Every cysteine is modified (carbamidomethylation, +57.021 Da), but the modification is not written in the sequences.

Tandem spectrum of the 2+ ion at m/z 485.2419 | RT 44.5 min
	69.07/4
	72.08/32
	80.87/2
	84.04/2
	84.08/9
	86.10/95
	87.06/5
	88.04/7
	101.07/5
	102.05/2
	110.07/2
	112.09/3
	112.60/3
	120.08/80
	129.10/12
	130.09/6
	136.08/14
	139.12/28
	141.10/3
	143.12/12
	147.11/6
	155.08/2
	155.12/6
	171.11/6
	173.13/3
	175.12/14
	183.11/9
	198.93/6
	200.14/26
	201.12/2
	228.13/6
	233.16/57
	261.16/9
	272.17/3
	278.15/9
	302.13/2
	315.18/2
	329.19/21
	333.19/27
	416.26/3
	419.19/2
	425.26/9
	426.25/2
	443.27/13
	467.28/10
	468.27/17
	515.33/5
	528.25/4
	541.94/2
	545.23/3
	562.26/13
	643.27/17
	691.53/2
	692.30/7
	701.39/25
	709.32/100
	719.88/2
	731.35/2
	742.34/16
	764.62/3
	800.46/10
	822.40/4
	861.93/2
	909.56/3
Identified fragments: 709.32 y6; 86.10 imm. L/I; 120.08 imm. F; 233.16 a2; 333.19 y3; 175.12 y1; 562.26 y5; 261.16 b2; 692.30 y6-NH3; 88.04 imm. D; 87.06 imm. N; 822.40 y7; 112.09 imm. R-NH3; 545.23 y5-NH3; 315.18 y3-H2O
First choice: FIFNDGTR, very strong
Molecular formula: C44H64N12O13
Bonds covered: 5 of 7
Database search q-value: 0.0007
Source protein: phosphoglucomutase (alpha-D-glucose-1,6-bisphosphate-dependent) (A0A5K4FE41)
Protein positions: 702-709
Protein's organism: Schistosoma mansoni
Neutral mass: 968.469 Da
Stretches of unproven order: N4-D5, G6-T7

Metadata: The sample was sourced from Schistosoma mansoni. The sample: material: esophageal fragment of adult worm; time: adult, 45 days after mouse infection. Proteins were cut into peptides with trypsin. Which instrument? Q Exactive HF.